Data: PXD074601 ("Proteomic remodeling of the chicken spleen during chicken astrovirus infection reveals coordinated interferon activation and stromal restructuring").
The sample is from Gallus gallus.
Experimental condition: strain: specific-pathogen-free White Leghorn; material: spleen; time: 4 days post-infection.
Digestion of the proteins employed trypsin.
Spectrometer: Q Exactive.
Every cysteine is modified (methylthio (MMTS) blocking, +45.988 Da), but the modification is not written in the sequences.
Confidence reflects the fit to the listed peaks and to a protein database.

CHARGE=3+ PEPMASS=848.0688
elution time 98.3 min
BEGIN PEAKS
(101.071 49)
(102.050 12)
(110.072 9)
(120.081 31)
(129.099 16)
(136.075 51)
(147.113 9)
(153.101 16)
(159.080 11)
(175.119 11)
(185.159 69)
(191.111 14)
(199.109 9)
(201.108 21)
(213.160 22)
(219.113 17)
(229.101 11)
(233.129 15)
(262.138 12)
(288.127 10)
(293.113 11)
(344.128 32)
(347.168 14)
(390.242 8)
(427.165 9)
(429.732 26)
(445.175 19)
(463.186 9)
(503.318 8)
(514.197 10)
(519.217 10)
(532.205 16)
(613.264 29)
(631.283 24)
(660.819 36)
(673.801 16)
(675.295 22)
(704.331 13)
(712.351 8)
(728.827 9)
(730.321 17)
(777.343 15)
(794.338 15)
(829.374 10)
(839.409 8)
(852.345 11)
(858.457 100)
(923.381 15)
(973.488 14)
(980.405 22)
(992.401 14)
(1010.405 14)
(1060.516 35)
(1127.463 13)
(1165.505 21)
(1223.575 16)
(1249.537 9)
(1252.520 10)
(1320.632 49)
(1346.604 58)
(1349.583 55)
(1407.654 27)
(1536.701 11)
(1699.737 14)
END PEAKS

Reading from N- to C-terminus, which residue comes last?
K, lysine.

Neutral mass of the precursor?
2541.185 Da = 3 × (m/z − 1.00728).

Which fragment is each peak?
immonium Y = 136.075 | y1 = 147.113 | b2 = 213.160 | y2 = 262.138 | internal PMD = 344.128 | y3 = 390.242 | y7 2+ = 429.732 | internal PMDT = 445.175 | y4 = 503.318 | internal PMDTS = 532.205 | y11 2+ = 660.819 | y12 2+ = 704.331 | internal PEELKD = 712.351 | y7 = 858.457 | y8 = 973.488 | y9 = 1060.516 | y20 2+ = 1165.505 | y10 = 1223.575 | y11 = 1320.632 | y12 = 1407.654 | y13 = 1536.701 | y14 = 1699.737

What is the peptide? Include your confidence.
VLPMDTSVYESPYSDPEELKDK
Probability correct: 0.99

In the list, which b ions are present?
b2.

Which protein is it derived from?
Tyrosine-protein kinase (ZAP70, A0A8V1AEL3), residues 295 to 316.

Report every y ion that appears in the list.
y1, y2, y3, y4, y7, y8, y9, y10, y11, y12, y13, y14 and y20.

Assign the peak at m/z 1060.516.
That peak, m/z 1060.516, is y9: the last 9 residues (SDPEELKDK), charge 1+.